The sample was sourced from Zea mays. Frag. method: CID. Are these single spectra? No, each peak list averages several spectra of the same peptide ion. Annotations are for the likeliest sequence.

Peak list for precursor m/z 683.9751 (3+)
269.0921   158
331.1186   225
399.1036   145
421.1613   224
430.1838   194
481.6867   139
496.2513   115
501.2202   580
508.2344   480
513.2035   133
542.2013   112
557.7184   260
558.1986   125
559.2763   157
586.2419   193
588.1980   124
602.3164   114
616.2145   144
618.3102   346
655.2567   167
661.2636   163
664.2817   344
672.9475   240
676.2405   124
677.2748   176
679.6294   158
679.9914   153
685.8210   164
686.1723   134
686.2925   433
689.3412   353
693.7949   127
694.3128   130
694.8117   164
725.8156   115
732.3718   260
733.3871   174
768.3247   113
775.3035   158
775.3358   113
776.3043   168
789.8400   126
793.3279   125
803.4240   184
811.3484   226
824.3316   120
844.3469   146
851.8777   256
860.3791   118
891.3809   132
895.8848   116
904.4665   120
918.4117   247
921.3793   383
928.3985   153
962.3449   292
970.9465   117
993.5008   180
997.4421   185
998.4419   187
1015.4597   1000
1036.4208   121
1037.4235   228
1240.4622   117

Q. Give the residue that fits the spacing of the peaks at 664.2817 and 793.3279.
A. The gap comes to 129.0462. The residue that fits is glutamate (E), residue mass 129.0426.

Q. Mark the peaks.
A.
m/z 618.31: y(5)
m/z 689.34: y(6) +A
m/z 918.41: y(8) +ND
m/z 1015.46: y(9) +P
m/z 508.23: y(9)++
m/z 693.79: y(12)++ +EQN
m/z 775.34: y(13)++ +Y
m/z 860.38: y(15)++ +VA
m/z 331.12: b(3) +NSE
m/z 430.18: b(4) +V
m/z 501.22: b(5) +A
m/z 664.28: b(6) +Y
m/z 793.33: b(7) +E
m/z 921.38: b(8) +Q
m/z 997.44: y(9)-H2O
m/z 998.44: y(9)-NH3
m/z 851.88: y(15)-NH3++
m/z 775.30: b(7)-H2O
m/z 776.30: b(7)-NH3
m/z 421.16: internal YEQ

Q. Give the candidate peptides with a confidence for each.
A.
1) NSEVAYEQNPNDADNLTR: confident, 99%